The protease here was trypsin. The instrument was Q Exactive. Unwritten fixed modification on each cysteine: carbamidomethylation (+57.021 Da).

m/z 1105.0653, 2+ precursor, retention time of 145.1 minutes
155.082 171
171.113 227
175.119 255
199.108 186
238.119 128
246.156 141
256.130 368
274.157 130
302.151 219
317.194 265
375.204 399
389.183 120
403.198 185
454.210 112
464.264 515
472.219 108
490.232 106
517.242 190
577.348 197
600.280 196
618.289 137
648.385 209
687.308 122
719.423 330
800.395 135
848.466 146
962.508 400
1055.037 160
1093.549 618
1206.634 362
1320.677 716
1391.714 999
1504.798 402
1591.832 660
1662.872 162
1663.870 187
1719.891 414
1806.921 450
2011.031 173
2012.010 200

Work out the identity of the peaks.
mz,ion
175.119,y(1) +R
246.156,y(2) +A
317.194,y(3) +A
464.264,y(4) +F
577.348,y(5) +I
648.385,y(6) +A
719.423,y(7) +A
848.466,y(8) +E
962.508,y(9) +N
1093.549,y(10) +M
1206.634,y(11) +L
1320.677,y(12) +N
1391.714,y(13) +A
1504.798,y(14) +L
1591.832,y(15) +S
1662.872,y(16) +A
1719.891,y(17) +G
1806.921,y(18) +S
199.108,b(2) +TP
256.130,b(3) +G
403.198,b(4) +F
490.232,b(5) +S
618.289,b(7) +GA
238.119,b(3)-H2O
472.219,b(5)-H2O
600.280,b(7)-H2O
687.308,b(8)-H2O
800.395,b(9)-H2O
171.113,a(2)
375.204,a(4)
155.082,internal PG
302.151,internal PGF
389.183,internal PGFS
517.242,internal PGFSGA
1663.870,y(16) isotope

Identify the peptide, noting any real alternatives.
* TPGFSGASLANLMNEAAIFAAR, 99%